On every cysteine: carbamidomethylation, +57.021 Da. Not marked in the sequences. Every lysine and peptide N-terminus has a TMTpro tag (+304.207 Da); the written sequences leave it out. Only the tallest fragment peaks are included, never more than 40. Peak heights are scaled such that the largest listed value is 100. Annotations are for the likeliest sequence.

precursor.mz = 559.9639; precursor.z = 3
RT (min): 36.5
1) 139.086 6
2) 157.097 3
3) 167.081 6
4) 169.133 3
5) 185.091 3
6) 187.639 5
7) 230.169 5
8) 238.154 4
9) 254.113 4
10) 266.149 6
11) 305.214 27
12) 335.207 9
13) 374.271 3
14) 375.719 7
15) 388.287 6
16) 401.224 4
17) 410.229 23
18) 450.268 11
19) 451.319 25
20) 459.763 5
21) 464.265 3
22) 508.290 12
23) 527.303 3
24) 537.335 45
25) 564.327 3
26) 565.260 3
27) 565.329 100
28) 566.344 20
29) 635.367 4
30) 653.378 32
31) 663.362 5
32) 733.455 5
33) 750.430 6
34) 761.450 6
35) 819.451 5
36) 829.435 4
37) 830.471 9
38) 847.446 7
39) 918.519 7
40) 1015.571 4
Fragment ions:
int(PS-CO): 157.097
int(PS-H2O): 167.081
int(PS): 185.091
intact tag: 305.214
a1: 374.271
y4++: 375.719
y5-H3PO4++: 410.229
y1: 451.319
y6-H3PO4++: 459.763
y7-H3PO4++: 508.290
p-H3PO4+++: 527.303
a2: 537.335
b2: 565.329
y2: 566.344
y3-H2O: 635.367
y3: 653.378
a4: 733.455
y4: 750.430
b4: 761.450
y5-H3PO4: 819.451
b5-H3PO4: 830.471
y6-H3PO4: 918.519
y7-H3PO4: 1015.571
Proposed peptide: PYPVS[Phospho]PSDK
Confidence in the match: 99%
Chemical formula: C61[13C]14H119N12[15N]4O24P
Monoisotopic mass: 1676.8672 Da
Explained intensity: 81%
Cleavages seen: 6 of 8
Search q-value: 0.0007
Neutral mass: 1676.870 Da
Order not fixed by the main ion series: P1-Y2, P3-V4

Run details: The sample derives from Homo sapiens. The study asks how inhibition of Aurora kinase B with barasertib changes protein phosphorylation in wild-type and Cdh1 mutant RPE1 cells. Conditions were multiplexed with TMT16 labelling, and phosphopeptides were enriched and analysed; both runs hold the pooled labelled mix. Sample conditions: strain: RPE1; material: cells; tmt mix: wild type and Cdh1 mutant, barasertib and untreated. Protease for the digest: trypsin. Precursors were fragmented using HCD; instrument: Orbitrap Eclipse.